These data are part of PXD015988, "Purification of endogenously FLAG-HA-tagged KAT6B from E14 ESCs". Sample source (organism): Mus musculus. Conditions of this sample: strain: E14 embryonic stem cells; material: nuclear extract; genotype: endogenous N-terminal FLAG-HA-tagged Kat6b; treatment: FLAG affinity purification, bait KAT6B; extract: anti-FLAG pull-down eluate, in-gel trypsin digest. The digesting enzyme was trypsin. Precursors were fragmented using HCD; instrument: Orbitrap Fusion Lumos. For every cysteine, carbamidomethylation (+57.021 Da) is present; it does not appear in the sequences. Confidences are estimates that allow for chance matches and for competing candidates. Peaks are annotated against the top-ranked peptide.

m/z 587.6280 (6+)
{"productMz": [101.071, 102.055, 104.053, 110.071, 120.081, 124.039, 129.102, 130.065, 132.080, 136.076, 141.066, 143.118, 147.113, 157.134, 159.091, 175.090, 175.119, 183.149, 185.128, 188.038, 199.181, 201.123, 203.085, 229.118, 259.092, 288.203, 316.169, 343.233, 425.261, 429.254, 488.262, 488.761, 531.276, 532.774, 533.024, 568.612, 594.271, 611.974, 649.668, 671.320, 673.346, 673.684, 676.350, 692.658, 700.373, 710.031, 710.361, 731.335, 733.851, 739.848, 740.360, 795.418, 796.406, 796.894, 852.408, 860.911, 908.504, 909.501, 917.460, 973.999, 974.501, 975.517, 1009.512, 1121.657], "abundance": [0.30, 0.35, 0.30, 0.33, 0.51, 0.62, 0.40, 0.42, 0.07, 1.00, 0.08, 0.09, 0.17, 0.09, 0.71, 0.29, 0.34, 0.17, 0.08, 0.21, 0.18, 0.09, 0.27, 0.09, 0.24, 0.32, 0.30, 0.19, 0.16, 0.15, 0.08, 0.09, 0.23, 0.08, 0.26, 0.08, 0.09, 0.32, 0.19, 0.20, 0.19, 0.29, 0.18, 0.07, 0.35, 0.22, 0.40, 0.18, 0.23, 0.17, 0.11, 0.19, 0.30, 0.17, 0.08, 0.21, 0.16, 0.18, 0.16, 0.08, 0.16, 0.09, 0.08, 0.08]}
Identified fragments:
175.119 y1 +R
288.203 y2 +L
425.261 y3 +H
676.350 y5 +NH
975.517 y8 +LGE
488.262 y8²⁺
671.320 y11²⁺ +NHD
739.848 y12²⁺ +H
796.406 y13²⁺ +L
531.276 y13³⁺
860.911 y14²⁺ +E
917.460 y15²⁺ +I
611.974 y15³⁺
973.999 y16²⁺ +L
649.668 y16³⁺
1009.512 y17²⁺ +A
673.346 y17³⁺
203.085 b2 +MA
316.169 b3 +L
429.254 b4 +I
731.335 y12-NH3²⁺
852.408 y14-NH3²⁺
175.090 a2
101.071 Q immonium
102.055 E immonium
104.053 M immonium
110.071 H immonium
488.761 y8²⁺ isotope
673.684 y17³⁺ isotope
974.501 y16²⁺ isotope
Putative peptide: MALIQM[+15.9949]GSVEEAVQALIELHNHDLGENHHLR [near certain]
Formula: C150H242N46O48S2
Precursor error: -3.1 ppm
Intensity explained: 44%
Backbone bonds with an ion: 15 of 30
From protein: Polypyrimidine tract-binding protein 1 (Ptbp1, P17225)
Residues the ladder does not order: M1-A2, Q5-Q14, N21-D23, L24-E26, N27-H28